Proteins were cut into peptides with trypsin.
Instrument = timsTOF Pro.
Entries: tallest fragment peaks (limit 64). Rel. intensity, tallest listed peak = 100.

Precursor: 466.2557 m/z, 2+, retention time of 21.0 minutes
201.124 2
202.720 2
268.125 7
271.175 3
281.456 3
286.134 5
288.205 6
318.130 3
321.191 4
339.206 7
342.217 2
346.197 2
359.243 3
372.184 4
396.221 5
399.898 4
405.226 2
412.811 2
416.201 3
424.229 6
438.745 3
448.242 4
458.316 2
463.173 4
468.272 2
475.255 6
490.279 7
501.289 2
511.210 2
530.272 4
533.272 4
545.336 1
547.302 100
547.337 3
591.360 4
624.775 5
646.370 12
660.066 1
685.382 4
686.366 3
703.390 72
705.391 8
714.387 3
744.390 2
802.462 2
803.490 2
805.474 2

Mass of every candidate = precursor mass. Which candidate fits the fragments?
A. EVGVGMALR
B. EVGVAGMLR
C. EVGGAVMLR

It is A, EVGVGMALR. Matched ions (b and y): 8 for A, 6 for B and 5 for C.

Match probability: 99%
Ions assigned:
m/z 201.124: a2
m/z 268.125: b3-H2O
m/z 271.175: y2-NH3
m/z 286.134: b3
m/z 288.205: y2
m/z 342.217: y3-NH3
m/z 359.243: y3
m/z 490.279: y4
m/z 530.272: y5-NH3
m/z 547.302: y5
m/z 646.370: y6
m/z 686.366: y7-NH3
m/z 703.390: y7
m/z 802.462: y8